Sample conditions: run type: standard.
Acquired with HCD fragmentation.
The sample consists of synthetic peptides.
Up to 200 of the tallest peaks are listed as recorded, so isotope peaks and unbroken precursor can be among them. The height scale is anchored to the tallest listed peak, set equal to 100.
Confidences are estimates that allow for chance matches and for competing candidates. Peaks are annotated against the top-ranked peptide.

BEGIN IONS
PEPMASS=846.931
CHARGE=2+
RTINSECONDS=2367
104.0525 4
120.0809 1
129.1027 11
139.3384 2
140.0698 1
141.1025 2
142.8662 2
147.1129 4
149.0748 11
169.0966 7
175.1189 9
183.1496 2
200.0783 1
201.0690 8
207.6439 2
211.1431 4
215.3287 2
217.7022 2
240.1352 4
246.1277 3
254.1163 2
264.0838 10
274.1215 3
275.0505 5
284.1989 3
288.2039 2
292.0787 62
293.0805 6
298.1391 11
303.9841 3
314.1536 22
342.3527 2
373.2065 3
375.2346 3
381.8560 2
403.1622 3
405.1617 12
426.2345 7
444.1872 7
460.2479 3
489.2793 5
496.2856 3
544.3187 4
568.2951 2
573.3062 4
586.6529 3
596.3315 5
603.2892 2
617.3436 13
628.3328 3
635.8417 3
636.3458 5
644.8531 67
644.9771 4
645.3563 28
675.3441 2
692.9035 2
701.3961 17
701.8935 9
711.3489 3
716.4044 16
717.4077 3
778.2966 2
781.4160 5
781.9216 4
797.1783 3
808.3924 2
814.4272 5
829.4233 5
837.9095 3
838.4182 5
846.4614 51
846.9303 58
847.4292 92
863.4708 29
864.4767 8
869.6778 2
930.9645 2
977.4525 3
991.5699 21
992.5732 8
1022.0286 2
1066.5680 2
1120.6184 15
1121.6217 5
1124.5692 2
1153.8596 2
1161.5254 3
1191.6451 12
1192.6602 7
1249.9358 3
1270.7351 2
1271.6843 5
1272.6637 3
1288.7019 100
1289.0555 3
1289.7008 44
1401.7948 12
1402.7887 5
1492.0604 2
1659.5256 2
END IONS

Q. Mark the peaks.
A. 175.1189 [y1], 288.2039 [y2], 375.2346 [y3], 489.2793 [y4], 617.3436 [y5], 716.4044 [y6], 863.4708 [y7], 991.5699 [y8], 496.2856 [y8++], 1120.6184 [y9], 1191.6451 [y10], 596.3315 [y10++], 1288.7019 [y11], 644.8531 [y11++], 1401.7948 [y12], 701.3961 [y12++], 781.4160 [y13++], 292.0787 [b2], 405.1617 [b3], 977.4525 [b8], 1271.6843 [y11-NH3], 635.8417 [y11-H2O++], 636.3458 [y11-NH3++], 264.0838 [a2], 838.4182 [precursor-NH3++], 846.9303 [precursor++], 141.1025 [internal PA-CO], 169.0966 [internal PA], 183.1496 [internal LP-CO], 211.1431 [internal LP], 246.1277 [internal C(+57.02)L-CO], 274.1215 [internal C(+57.02)L], 298.1391 [internal PAE], 426.2345 [internal PAEK], 573.3062 [internal PAEKF], 104.0525 [imm M], 120.0809 [imm F], 293.0805 [b2 isotope], 645.3563 [y11++ isotope], 701.8935 [y12++ isotope], 717.4077 [y6 isotope], 781.9216 [y13++ isotope], 847.4292 [precursor++ isotope], 864.4767 [y7 isotope], 992.5732 [y8 isotope], 1121.6217 [y9 isotope], 1289.7008 [y11 isotope], 1402.7887 [y12 isotope]

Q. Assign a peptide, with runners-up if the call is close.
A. MC(+57.02)LPAEKFVQNSIR
Match confidence: confident, 99%

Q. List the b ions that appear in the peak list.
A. b2, b3 and b8.

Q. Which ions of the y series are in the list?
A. y1, y2, y3, y4, y5, y6, y7, y8, y9, y10, y11, y12 and y13.

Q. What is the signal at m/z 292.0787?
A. The peak at m/z 292.0787 comes from b2, that is, the first 2 residues (MC), charge 1+.

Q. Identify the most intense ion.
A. Ion y11 is the peak at m/z 1288.7019: the last 11 residues (PAEKFVQNSIR), charge 1+.